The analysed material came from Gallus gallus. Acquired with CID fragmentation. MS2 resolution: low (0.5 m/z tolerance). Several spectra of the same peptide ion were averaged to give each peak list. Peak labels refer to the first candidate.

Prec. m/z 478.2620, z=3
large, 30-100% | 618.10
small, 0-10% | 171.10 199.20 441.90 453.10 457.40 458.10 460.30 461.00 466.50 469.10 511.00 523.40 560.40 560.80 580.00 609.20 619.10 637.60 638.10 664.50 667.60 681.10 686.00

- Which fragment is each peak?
  171.10: a2
199.20: b2
560.40: y10^2
618.10: y11^2
667.60: y12^2

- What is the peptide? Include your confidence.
  1. VVDVDKLCLDVSK, 99%